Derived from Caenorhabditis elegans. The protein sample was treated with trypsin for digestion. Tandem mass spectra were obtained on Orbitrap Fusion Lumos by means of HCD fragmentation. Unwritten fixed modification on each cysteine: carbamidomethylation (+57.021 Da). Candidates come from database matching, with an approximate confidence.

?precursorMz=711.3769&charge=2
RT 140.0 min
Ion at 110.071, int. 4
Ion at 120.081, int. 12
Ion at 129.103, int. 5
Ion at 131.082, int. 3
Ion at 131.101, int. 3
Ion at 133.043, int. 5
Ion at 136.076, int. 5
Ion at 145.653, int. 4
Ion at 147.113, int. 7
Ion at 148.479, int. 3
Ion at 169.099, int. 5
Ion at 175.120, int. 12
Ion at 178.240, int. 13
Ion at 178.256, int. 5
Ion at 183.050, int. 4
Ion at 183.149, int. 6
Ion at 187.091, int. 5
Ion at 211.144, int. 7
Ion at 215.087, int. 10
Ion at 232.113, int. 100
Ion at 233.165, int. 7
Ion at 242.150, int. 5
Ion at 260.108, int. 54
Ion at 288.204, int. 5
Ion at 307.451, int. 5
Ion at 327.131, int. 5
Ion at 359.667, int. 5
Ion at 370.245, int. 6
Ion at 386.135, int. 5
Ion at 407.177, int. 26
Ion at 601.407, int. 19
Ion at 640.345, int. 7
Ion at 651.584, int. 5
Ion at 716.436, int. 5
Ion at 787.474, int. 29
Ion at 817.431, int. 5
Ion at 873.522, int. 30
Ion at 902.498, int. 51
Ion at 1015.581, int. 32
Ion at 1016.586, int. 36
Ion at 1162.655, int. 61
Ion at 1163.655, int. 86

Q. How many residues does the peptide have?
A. Residue count: 12.

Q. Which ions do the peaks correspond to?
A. imm(F) 120.081, a1 133.043, y1 175.120, a2 232.113, b2 260.108, y2 288.204, y3-NH3 370.245, b3 407.177, y5 601.407, y6 716.436, y7 787.474, y8 902.498, y9 1015.581, y9 iso1 1016.586, y10 1162.655, y10 iso1 1163.655

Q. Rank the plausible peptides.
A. CVFLDADTLVLR (confident)

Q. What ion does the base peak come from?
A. The peak at m/z 232.113 is a2: the first 2 residues (CV), charge 1+, minus CO.

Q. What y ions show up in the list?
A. y1, y2, y5, y6, y7, y8, y9 and y10.

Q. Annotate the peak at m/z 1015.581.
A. The peak at m/z 1015.581 is the ion y9, which here means the last 9 residues (LDADTLVLR), charge 1+.

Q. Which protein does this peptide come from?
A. Glycogenin-1 (gyg-1, H2KYQ5), residues 97 to 108.